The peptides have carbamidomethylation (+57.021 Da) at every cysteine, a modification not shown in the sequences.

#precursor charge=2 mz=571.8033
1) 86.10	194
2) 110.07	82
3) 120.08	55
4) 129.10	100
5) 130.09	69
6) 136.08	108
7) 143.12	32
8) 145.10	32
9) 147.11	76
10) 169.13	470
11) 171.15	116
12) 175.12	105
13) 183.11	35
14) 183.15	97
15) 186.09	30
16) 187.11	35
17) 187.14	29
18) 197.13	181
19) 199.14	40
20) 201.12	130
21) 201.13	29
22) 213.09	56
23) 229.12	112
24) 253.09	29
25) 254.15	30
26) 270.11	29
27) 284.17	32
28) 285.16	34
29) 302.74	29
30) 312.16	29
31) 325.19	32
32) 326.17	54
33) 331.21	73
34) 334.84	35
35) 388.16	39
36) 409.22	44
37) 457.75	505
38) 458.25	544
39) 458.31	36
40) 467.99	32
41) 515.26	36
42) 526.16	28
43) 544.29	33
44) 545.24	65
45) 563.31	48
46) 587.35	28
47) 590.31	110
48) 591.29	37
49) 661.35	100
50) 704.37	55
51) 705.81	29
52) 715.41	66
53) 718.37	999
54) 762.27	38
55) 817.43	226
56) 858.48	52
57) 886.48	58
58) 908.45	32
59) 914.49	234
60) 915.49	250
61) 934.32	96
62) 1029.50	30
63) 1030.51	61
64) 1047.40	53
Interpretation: IDPVGACVGVR
Probability correct: 99%
Chemical formula: C48H83N15O15S | Precursor error: +0.6 ppm | Matched intensity: 69% | Backbone bonds with an ion: 8 of 10 | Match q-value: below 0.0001 | Observed mass: 1141.592 Da | Residues the ladder does not order: C7-V8, G9-V10
Fragment matches: 175.12 [y1]; 331.21 [y3]; 590.31 [y5]; 661.35 [y6]; 718.37 [y7]; 817.43 [y8]; 409.22 [y8^2]; 914.49 [y9]; 457.75 [y9^2]; 515.26 [y10^2]; 229.12 [b2]; 326.17 [b3]; 201.12 [a2]; 169.13 [internal-PV-28]; 197.13 [internal-PV]; 213.09 [internal-DP]; 254.15 [internal-PVG]; 312.16 [internal-DPV]; 325.19 [internal-PVGA]; 388.16 [internal-VGAC]; 86.10 [imm L/I]; 458.25 [y9^2 13C]; 915.49 [y9 13C]

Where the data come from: Sample from Prevotella intermedia ATCC 25611 = DSM 20706. Sample details: strain: ATCC 25611. Proteins were proteolysed with trypsin. The measurements were made on Orbitrap Fusion Lumos.